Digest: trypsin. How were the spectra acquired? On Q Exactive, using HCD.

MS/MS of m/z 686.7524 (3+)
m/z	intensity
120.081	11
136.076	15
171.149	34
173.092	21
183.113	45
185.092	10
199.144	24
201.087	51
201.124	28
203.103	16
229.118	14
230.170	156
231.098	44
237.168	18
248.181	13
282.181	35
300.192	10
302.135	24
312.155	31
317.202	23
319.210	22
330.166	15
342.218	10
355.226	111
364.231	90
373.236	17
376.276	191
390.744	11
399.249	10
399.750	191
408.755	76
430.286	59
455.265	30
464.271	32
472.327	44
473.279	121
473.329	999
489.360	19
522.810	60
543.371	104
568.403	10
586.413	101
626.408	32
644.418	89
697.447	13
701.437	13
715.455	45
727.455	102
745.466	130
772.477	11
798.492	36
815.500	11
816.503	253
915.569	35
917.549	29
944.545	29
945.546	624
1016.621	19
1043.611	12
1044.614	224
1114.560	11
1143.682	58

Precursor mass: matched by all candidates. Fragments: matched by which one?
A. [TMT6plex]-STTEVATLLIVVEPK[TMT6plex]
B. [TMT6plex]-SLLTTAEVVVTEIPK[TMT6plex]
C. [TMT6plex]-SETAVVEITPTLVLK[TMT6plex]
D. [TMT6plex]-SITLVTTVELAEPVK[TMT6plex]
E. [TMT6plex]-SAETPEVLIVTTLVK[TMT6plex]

B ([TMT6plex]-SLLTTAEVVVTEIPK[TMT6plex]).

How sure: 0.99
Annotation: int. VV-CO 171.149, int. TA 173.092, int. VT-H2O 183.113, int. TT-H2O 185.092, int. VV 199.144, int. AE 201.087, int. VT 201.124, int. TT 203.103, int. EV 229.118, intact tag 230.170, int. TE 231.098, y2++ 237.168, int. VVT-H2O 282.181, int. VVT 300.192, int. TAE 302.135, int. VTE-H2O 312.155, b1 317.202, int. VTE 330.166, y1 376.276, y5-H2O++ 399.750, y5++ 408.755, b2 430.286, y2 473.329, b3 543.371, y3-H2O 568.403, y3 586.413, b4-H2O 626.408, b4 644.418, y4-H2O 697.447, y4 715.455, b5-H2O 727.455, b5 745.466, b6-H2O 798.492, b6 816.503, y6 915.569, a7 917.549, b7 945.546, a8 1016.621, b8 1044.614, b9 1143.682